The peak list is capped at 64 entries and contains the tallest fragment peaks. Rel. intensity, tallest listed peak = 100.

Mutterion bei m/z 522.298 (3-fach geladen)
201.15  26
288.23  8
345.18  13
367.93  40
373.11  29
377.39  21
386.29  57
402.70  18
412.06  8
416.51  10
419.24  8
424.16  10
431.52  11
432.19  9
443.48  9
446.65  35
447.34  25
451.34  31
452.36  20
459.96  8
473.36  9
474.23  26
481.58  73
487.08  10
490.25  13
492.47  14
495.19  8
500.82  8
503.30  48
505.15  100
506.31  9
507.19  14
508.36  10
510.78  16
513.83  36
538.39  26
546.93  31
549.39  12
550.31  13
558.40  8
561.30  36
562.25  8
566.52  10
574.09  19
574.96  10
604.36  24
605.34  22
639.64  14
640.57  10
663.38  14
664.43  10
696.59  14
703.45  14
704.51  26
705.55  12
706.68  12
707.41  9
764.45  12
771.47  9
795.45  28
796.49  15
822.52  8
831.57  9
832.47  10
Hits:
1) [+304.2071]-SASLAQVNAMLR	probable
Calculated mass: 1563.8728 Da
Intensity explained: 23%
Backbone bonds with an ion: 8 of 11
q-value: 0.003
Protein match: Rootletin (CROCC, Q5TZA2)
Location: 229-240
Precursor neutral mass: 1563.872 Da
Order not fixed by the main ion series: S1-S3, L11-R12
Peak assignments: 481.58 (b7 2+) | 367.93 (b5 2+) | 538.39 (b8 2+) | 604.36 (y5) | 574.09 (b9 2+) | 703.45 (y6) | 663.38 (b4) | 639.64 (b10 2+) | 490.25 (y4) | 550.31 (b3) | 416.51 (y7 2+) | 831.57 (y7) | 419.24 (y3) | 288.23 (y2)

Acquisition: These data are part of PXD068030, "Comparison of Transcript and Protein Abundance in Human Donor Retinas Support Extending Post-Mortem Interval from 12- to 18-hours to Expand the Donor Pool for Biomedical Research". The sample was prepared from Homo sapiens. Sample details: material: retina (macular punch inferior to fovea); mixed in multiplex: post-mortem interval 12 h and 18 h, 7 donors; fraction: high pH fraction 29% acetonitrile. The digest was prepared with trypsin. Spectra were recorded on Orbitrap Eclipse using CID fragmentation. Fragment masses are of low resolution, good to about 0.5 m/z.